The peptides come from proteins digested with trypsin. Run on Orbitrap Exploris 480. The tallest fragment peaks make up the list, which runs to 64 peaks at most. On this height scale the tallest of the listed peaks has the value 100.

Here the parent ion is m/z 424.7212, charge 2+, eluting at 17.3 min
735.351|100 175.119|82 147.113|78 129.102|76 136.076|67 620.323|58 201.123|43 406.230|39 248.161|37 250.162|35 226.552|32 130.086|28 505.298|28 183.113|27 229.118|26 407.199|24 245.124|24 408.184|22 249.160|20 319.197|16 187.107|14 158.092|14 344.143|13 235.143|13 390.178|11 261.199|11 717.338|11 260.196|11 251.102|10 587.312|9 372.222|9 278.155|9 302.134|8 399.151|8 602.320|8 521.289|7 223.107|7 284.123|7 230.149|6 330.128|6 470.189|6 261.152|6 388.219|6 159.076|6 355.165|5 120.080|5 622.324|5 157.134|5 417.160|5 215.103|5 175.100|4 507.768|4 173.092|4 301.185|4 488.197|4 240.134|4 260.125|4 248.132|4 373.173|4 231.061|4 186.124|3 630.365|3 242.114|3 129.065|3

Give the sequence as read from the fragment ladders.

The neutral mass of the precursor (m/z 424.7212, 2+) is 847.428 Da.

With water plus a proton (19.018) as the starting point, the y ladder from the C-terminus reads:
y1 147.113: +128.095 = K
y2 248.161: +101.048 = T
y3 319.197: +71.036 = A
y4 406.230: +87.033 = S
y5 505.298: +99.068 = V
y6 620.323: +115.025 = D
y7 735.351: +115.028 = D
From the last y ion to the whole peptide (MH+): 113.08 = L/I

We read the b series from the N-terminus, starting from a proton (1.007):
b2 229.118: +228.111 = a gap, perhaps D + L/I, or E + V, or M + P
b3 344.143: +115.025 = D

The peptide in the match is LDDVSATK, at 847.429 Da by calculation. Note that the steps do not separate L from I.

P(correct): 99%
Annotated peaks: 147.113 = y1, 248.161 = y2, 319.197 = y3, 406.230 = y4, 505.298 = y5, 620.323 = y6, 735.351 = y7, 229.118 = b2, 344.143 = b3, 129.102 = y1-H2O, 130.086 = y1-NH3, 230.149 = y2-H2O, 301.185 = y3-H2O, 388.219 = y4-H2O, 602.320 = y6-H2O, 717.338 = y7-H2O, 201.123 = a2, 159.076 = SA internal, 173.092 = AT internal, 187.107 = VS internal, 215.103 = DV internal, 231.061 = DD internal, 242.114 = SAT-H2O internal, 260.125 = SAT internal, 284.123 = DVS-H2O internal, 302.134 = DVS internal, 330.128 = DDV internal, 373.173 = DVSA internal, 417.160 = DDVS internal